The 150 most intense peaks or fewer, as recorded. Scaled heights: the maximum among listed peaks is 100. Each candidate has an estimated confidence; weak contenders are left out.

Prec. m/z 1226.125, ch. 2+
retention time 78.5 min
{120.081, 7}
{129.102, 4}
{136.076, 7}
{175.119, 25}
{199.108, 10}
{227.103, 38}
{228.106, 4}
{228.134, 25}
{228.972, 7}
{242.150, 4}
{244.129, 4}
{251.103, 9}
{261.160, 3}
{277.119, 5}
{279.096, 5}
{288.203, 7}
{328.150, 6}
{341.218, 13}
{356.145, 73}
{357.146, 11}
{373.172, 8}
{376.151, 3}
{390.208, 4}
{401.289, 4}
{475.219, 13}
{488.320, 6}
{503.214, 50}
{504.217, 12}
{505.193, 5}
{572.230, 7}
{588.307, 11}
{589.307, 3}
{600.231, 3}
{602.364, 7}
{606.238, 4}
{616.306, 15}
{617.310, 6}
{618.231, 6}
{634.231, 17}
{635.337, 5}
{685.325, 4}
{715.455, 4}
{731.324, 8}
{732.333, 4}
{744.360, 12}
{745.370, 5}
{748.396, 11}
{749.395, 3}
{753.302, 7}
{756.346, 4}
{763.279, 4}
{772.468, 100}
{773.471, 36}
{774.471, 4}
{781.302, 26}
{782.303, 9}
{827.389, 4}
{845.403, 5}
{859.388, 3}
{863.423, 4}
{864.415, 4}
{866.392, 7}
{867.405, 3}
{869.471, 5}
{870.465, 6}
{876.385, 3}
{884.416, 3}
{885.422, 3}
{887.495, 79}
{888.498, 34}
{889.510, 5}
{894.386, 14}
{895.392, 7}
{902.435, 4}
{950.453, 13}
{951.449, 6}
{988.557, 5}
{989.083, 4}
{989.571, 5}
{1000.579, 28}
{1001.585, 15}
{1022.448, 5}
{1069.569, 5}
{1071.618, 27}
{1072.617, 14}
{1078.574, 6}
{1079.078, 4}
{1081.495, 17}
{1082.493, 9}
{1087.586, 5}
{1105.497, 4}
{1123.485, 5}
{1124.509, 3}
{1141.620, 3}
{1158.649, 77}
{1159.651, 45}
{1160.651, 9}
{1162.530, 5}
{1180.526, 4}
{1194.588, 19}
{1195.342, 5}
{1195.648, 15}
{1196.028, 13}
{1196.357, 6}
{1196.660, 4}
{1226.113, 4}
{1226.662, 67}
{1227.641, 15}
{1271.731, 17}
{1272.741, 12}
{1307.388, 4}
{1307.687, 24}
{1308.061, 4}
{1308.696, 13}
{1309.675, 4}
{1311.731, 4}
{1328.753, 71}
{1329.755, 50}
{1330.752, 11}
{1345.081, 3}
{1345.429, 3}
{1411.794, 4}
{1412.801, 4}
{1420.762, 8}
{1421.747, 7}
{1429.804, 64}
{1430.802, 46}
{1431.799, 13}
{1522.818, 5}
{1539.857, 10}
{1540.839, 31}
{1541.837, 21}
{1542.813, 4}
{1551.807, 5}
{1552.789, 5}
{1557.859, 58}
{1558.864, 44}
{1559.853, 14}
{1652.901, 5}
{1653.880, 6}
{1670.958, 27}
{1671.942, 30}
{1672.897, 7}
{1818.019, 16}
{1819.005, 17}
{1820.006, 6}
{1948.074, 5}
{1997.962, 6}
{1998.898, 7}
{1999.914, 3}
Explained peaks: y1 +R at 175.119, y2 +L at 288.203, y3 +L at 401.289, y4 +S at 488.320, y5 +N at 602.364, y6 +L at 715.455, y7 +G at 772.468, y8 +D at 887.495, y9 +I at 1000.579, y10 +A at 1071.618, y11 +S at 1158.649, y12 +I at 1271.731, y13 +G at 1328.753, y14 +T at 1429.804, y15 +Q at 1557.859, y16 +I at 1670.958, y17 +F at 1818.019, b2 +DY at 279.096, b3 +P at 376.151, b4 +E at 505.193, b5 +E at 634.231, b6 +F at 781.302, b7 +I at 894.386, b8 +Q at 1022.448, b9 +T at 1123.485, b10 +G at 1180.526, y8-NH3 at 870.465, y11-NH3 at 1141.620, y13-NH3 at 1311.731, y14-H2O at 1411.794, y15-H2O at 1539.857, y15-NH3 at 1540.839, y20-NH3^2 at 1078.574, b7-H2O at 876.385, b9-H2O at 1105.497, a2 at 251.103, a5 at 606.238, a7 at 866.392, int PE-CO at 199.108, int PE at 227.103, int LN at 228.134, int IQ at 242.150, int FI at 261.160, int EF at 277.119, int PEE at 356.145, int PEEF at 503.214, int PEEFIQ at 744.360, imm F at 120.081, imm Y at 136.076, int PE iso1 at 228.106, int PEE iso1 at 357.146, int PEEF iso1 at 504.217, int PEEFIQ iso1 at 745.370, y7 iso1 at 773.471, y7 iso2 at 774.471, b6 iso1 at 782.303, y8 iso1 at 888.498, b7 iso1 at 895.392, y9 iso1 at 1001.585, y10 iso1 at 1072.617, y20-NH3^2 iso1 at 1079.078, y11 iso1 at 1159.651, y11 iso2 at 1160.651, y12 iso1 at 1272.741, y13 iso1 at 1329.755, y13 iso2 at 1330.752, y14-H2O iso1 at 1412.801, y14 iso1 at 1430.802, y14 iso2 at 1431.799, y15-NH3 iso1 at 1541.837, y15 iso1 at 1558.864
Assignment: DYPEEFIQTGISAIDGLNSLLR
Assignment confidence: confident
Also possible: nothing close
Intensity explained: 70%
Backbone bonds with an ion: 20 of 21
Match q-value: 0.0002
Observed mass: 2450.235 Da

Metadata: Recorded for this sample: organism: Metallosphaera javensis and Candidatus Micrarchaeota ARM-1; material: whole cells; treatment: co-culture with symbiont ARM-1. The proteins underwent trypsin digestion. Instrument: Orbitrap Exploris 480 (fragmentation by HCD).